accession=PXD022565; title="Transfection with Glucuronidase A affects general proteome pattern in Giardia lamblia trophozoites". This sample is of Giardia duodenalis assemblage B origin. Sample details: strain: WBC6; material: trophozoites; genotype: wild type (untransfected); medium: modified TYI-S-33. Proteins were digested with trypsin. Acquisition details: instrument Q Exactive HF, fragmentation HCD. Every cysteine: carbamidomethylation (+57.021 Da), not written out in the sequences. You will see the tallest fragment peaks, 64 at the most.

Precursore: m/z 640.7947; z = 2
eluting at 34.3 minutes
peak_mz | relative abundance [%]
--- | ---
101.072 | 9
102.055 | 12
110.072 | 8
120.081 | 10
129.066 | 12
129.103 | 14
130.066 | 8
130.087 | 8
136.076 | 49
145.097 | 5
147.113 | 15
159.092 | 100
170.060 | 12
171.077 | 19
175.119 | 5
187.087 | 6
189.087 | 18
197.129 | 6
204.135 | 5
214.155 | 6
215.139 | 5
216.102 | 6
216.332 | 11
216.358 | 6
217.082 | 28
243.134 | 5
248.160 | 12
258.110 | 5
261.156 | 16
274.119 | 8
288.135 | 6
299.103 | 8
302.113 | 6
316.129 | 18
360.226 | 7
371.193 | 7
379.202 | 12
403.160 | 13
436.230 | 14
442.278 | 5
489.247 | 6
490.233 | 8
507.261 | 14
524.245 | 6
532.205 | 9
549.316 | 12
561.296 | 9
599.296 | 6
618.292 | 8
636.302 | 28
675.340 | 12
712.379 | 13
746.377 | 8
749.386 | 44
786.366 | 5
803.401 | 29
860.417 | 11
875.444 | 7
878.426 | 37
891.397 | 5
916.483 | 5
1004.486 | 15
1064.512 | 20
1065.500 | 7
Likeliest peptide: TDWEIEQMTK - 99%
Calculated mass: 1279.5755 Da
Error: -0.5 ppm
Explained intensity: 58%
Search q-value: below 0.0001
Protein match: Xaa-Pro dipeptidase (QR46_0321, A0A132NZV2)
Observed mass: 1279.575 Da
Order taken from the database: T1-D2
Interpreted peaks: 101.07 = immonium Q | 102.06 = immonium E | 129.10 = y1-H2O | 130.09 = y1-NH3 | 147.11 = y1 | 159.09 = immonium W | 189.09 = a2 | 215.14 = internal-EI-CO | 217.08 = b2 | 243.13 = internal-EI | 248.16 = y2 | 258.11 = internal-EQ | 274.12 = internal-DW-CO | 288.14 = internal-WE-CO | 302.11 = internal-DW | 316.13 = internal-WE | 371.19 = internal-IEQ | 379.20 = y3 | 403.16 = b3 | 489.25 = y4-H2O | 490.23 = y4-NH3 | 507.26 = y4 | 524.25 = y8-NH3^2+ | 532.21 = b4 | 618.29 = y5-H2O | 636.30 = y5 | 749.39 = y6 | 860.42 = y7-H2O | 878.43 = y7 | 1064.51 = y8
Looks chimeric with: LGGHAIYYELGANSNVGGK/3 at m/z 640.66, with 204.14 = y2 | 261.16 = y3 | 360.23 = y4 | 436.23 = b5 | 549.32 = b6 | 561.30 = y6 | 675.34 = y7 | 712.38 = b7 | 746.38 = y8 | 803.40 = y9 | 875.44 = b8 | 916.48 = y10 | 1004.49 = b9